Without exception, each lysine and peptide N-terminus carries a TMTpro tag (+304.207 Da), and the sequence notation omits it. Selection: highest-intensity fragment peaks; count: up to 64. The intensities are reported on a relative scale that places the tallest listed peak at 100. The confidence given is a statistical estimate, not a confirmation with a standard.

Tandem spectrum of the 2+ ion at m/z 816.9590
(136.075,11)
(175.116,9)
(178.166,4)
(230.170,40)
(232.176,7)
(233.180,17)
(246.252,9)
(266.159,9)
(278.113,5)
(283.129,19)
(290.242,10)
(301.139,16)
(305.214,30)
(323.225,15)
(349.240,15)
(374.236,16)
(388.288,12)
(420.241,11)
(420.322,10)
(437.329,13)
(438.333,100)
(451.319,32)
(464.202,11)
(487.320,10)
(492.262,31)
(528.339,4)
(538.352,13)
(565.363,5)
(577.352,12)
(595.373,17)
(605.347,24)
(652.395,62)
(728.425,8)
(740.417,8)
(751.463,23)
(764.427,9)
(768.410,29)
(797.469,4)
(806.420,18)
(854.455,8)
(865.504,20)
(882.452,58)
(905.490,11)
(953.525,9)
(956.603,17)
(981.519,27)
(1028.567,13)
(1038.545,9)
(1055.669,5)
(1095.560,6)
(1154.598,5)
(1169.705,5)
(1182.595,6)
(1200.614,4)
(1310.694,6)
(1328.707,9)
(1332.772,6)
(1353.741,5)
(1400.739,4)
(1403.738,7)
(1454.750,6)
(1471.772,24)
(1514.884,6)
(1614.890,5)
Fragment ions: 451.319 = y1 +K; 565.363 = y2 +N; 728.425 = y3 +Y; 420.241 = b1 +D; 806.420 = b5; 905.490 = b6 +V; 1182.595 = b8 +YN; 1154.598 = a8; 136.075 = imm Y; 305.214 = cleaved tag
Matches: {"DGLTDVYNK": 0.90}
PTMs: only the fixed ones; Chemical formula: C60[13C]14H119N13[15N]4O23; Monoisotopic mass: 1631.9016 Da; Intensity explained: 14%; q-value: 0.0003; Protein match: Acetyl-CoA acetyltransferase, mitochondrial (Acat1, Q8QZT1); Position in protein: 179-187; Neutral mass: 1631.903 Da; Order not shown by the fragments: G2-D5

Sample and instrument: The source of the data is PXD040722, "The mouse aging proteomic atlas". The sample was prepared from Mus musculus. enzyme=trypsin. The mass spectrometer was Orbitrap Fusion Lumos.